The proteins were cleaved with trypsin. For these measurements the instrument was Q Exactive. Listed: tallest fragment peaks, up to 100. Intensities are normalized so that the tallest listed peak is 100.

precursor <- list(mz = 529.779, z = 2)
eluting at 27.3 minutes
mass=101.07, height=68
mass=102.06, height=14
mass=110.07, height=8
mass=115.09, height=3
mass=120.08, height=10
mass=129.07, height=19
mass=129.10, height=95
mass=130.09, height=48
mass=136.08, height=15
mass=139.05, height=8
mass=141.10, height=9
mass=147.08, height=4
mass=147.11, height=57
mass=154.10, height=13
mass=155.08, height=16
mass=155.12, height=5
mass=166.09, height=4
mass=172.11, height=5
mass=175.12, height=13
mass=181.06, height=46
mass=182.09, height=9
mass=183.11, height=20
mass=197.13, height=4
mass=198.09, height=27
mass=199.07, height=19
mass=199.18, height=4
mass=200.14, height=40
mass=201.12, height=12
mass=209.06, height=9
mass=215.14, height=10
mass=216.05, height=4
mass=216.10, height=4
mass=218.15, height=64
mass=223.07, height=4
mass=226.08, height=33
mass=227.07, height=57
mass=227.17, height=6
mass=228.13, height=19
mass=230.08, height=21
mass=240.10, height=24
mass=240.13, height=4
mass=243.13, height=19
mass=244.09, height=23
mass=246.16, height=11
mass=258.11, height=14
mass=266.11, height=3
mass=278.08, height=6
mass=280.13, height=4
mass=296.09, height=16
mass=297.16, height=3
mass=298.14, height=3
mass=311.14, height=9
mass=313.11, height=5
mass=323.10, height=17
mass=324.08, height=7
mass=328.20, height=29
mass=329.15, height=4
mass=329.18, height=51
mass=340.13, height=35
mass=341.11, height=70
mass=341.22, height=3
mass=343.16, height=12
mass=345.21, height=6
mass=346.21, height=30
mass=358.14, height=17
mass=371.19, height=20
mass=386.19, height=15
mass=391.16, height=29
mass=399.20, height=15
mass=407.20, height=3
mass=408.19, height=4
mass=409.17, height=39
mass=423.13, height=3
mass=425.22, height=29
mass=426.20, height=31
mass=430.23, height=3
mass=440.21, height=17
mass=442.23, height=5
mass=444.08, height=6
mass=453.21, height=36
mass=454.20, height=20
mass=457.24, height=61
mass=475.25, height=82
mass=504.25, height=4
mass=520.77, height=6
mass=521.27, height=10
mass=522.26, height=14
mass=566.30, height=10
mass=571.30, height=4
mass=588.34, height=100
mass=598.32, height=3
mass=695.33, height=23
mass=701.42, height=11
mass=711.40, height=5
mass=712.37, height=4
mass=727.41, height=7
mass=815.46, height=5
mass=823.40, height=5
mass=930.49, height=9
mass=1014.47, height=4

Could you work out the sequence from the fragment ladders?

Neutral mass 1057.543 Da (precursor m/z 529.779, 2+).

The y ions, taken from the C-terminus, build up from water plus a proton (19.018):
y1 147.11: +128.09 = K
y2 218.15: +71.04 = A
y3 346.21: +128.06 = Q
y4 475.25: +129.04 = E
y5 588.34: +113.09 = L/I
y6 701.42: +113.08 = L/I
y7 815.46: +114.04 = N
y8 930.49: +115.03 = D
Beyond the last y ion, up to the whole peptide (MH+): 128.06 = Q

The b ions, taken from the N-terminus, build up from a proton (1.007):
b2 244.09: +243.08 = a gap, perhaps D + Q, or E + N, or G + W
b3 358.14: +114.05 = N

This spectrum was matched to QDNIIEQAK, which has a computed mass of 1057.540 Da. Telling L from I takes more than these masses.

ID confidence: confident
Identified fragments: 588.34 = y5, 129.10 = y1-H2O, 475.25 = y4, 341.11 = b3-NH3, 101.07 = a1, 218.15 = y2, 457.24 = y4-H2O, 227.07 = b2-NH3, 147.11 = y1, 329.18 = y3-NH3, 130.09 = y1-NH3, 200.14 = y2-H2O, 453.21 = b4-H2O, 340.13 = b3-H2O, 226.08 = b2-H2O, 346.21 = y3, 328.20 = y3-H2O, 240.10 = int. EQ-H2O, 244.09 = b2, 695.33 = b6-H2O, 230.08 = int. DN, 371.19 = int. IEQ, 243.13 = int. IE, 228.13 = int. NI, 358.14 = b3, 258.11 = int. EQ, 102.06 = E immonium, 343.16 = int. DNI, 201.12 = y2-NH3, 701.42 = y6, 215.14 = int. IE-CO, 566.30 = b5-H2O, 930.49 = y8, 311.14 = int. EQA-H2O, 227.17 = int. II, 520.77 = prec-H2O 2+, 823.40 = b7-H2O, 442.23 = int. IEQA, 815.46 = y7, 329.15 = int. EQA, 571.30 = y5-NH3, 199.18 = int. II-CO, 216.10 = a2, 341.22 = int. NII